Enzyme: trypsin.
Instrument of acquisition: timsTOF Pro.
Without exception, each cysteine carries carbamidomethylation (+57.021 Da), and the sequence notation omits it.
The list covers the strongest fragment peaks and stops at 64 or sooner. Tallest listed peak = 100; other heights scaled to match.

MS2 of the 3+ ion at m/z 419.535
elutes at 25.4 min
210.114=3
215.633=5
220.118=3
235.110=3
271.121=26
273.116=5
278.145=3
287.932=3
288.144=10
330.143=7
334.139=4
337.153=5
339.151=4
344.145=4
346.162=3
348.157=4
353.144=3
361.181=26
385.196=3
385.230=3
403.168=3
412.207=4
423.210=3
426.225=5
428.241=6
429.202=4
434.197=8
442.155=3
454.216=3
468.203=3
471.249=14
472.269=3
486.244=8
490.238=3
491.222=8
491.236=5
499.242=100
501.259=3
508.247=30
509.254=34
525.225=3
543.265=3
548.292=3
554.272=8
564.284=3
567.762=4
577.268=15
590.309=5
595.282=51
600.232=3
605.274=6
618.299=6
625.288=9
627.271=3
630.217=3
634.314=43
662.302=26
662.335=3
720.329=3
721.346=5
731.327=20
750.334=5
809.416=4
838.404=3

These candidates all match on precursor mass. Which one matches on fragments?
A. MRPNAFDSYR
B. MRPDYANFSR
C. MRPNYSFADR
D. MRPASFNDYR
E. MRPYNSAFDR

Answer: C, MRPNYSFADR. b and y ions with a match: 3 for A, 2 for B, 7 for C, 3 for D and 5 for E.

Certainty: confident
Fragment assignments: b(2)-NH3 271.121; y(2)-NH3 273.116; b(2) 288.144; internal-FAD 334.139; y(3) 361.181; b(3) 385.196; a(4) 471.249; y(4)-H2O 490.238; y(4)-NH3 491.222; b(4) 499.242; y(4) 508.247; y(9)-H2O 2+ 554.272; y(5)-H2O 577.268; y(5) 595.282; b(5) 662.302; b(6)-H2O 731.327